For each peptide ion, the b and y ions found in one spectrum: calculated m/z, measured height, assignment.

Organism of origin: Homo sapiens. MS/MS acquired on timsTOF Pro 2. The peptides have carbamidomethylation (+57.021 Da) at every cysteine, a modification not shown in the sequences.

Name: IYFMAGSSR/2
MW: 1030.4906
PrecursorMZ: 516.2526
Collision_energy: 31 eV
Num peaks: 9
262.151 48 y2
277.155 150 b2
349.183 46 y3
406.204 193 y4
424.223 97 b3
477.242 878 y5
608.282 779 y6
755.350 999 y7
918.414 227 y8

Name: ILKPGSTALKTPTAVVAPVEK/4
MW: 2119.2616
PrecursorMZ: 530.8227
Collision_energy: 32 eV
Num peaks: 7
276.155 606 y2
375.224 688 y3
472.277 819 y4
543.314 999 y5
642.382 197 y6
690.417 753 b14^2+
768.461 328 b8

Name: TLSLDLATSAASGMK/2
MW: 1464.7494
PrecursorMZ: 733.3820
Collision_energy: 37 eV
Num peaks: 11
335.175 714 y3
493.244 571 y5
530.282 157 b5
564.281 685 y6
651.313 999 y7
752.361 557 y8
823.398 856 y9
936.482 143 y10
1051.509 657 y11
1164.593 143 y12
1251.625 328 y13

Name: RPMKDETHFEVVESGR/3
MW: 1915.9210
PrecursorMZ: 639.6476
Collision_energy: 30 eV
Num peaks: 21
385.202 344 b3
388.201 377 y7^2+
448.215 328 y4
498.240 524 b8^2+
530.265 311 y9^2+
547.283 663 y5
571.774 532 b9^2+
580.788 975 y10^2+
628.324 459 b5
636.296 999 b10^2+
645.310 213 y11^2+
646.352 369 y6
685.830 532 b11^2+
735.364 401 b12^2+
757.366 377 b6
775.394 598 y7
799.885 516 b13^2+
871.912 246 b15^2+
922.463 205 y8
995.473 418 b8
1059.522 82 y9

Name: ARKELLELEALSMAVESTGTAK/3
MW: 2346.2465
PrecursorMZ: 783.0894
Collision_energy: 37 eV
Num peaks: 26
356.229 352 b6^2+
376.219 70 y4
420.751 331 b7^2+
477.267 331 y5
477.293 999 b8^2+
485.283 697 b4
541.814 197 b9^2+
564.299 549 y6
577.332 478 b10^2+
598.367 204 b5
633.874 718 b11^2+
677.390 577 b12^2+
693.341 359 y7
711.451 84 b6
778.429 302 b14^2+
792.410 148 y8
840.494 218 b7
863.447 84 y9
953.578 70 b8
994.487 317 y10
1081.519 450 y11
1082.620 77 b9
1153.658 253 b10
1194.604 70 y12
1265.641 155 y13
1266.742 450 b11

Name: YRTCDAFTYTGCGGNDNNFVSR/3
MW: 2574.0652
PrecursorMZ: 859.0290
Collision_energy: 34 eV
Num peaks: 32
320.172 367 b2
361.219 403 y3
421.219 101 b3
457.695 394 b7^2+
483.225 559 y8^2+
508.219 999 b8^2+
508.288 229 y4
540.247 119 y10^2+
581.250 321 b4
620.262 495 y11^2+
622.331 312 y5
640.274 834 b10^2+
648.773 330 y12^2+
696.277 92 b5
699.297 568 y13^2+
736.374 376 y6
748.800 238 b12^2+
767.314 339 b6
914.383 92 b7
965.444 101 y8
1015.430 412 b8
1022.465 284 y9
1034.400 220 b18^2+
1079.486 110 y10
1128.458 321 y20^2+
1157.468 137 b20^2+
1178.494 651 b9
1239.517 412 y11
1279.541 293 b10
1296.539 257 y12
1336.563 92 b11
1397.586 403 y13

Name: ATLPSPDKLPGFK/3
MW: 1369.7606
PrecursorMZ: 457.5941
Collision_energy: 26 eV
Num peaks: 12
448.255 999 y4
451.261 818 y8^2+
494.777 469 y9^2+
539.301 255 b11^2+
543.303 349 y10^2+
561.340 80 y5
599.845 550 y11^2+
689.434 148 y6
804.461 74 y7
901.514 644 y8
988.546 329 y9
1085.599 154 y10

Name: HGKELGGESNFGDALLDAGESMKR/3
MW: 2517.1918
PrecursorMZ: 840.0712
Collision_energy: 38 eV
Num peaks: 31
323.183 599 b3
354.179 262 y6^2+
389.697 637 y7^2+
434.254 774 y3
448.217 362 b9^2+
503.753 762 y9^2+
505.239 262 b10^2+
521.286 137 y4
560.295 762 y10^2+
565.309 599 b5
578.773 687 b11^2+
595.814 749 y11^2+
650.329 275 y5
664.797 599 b13^2+
679.352 724 b7
700.315 999 b14^2+
707.350 162 y6
756.857 599 b15^2+
778.388 861 y7
813.400 787 b16^2+
870.913 287 b17^2+
893.415 137 y8
895.427 275 b9
1006.499 724 y9
1009.470 137 b10
1033.994 362 y20^2+
1119.583 275 y10
1172.547 125 b23^2+
1190.620 637 y11
1213.560 162 b12
1399.624 137 b14

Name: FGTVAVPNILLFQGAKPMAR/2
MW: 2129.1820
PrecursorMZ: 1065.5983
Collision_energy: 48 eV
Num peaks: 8
474.249 999 y4
476.250 897 b5
602.344 265 y5
858.461 632 y8
1012.583 550 b10
1118.614 897 y10
1231.698 224 y11
1555.878 571 y14

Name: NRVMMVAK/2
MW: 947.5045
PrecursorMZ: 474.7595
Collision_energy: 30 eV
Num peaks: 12
218.150 36 y2
271.151 91 b2
317.218 34 y3
370.220 213 b3
448.259 37 y4
501.260 588 b4
579.299 16 y5
632.301 999 b5
678.368 29 y6
731.369 390 b6
802.406 171 b7
834.469 15 y7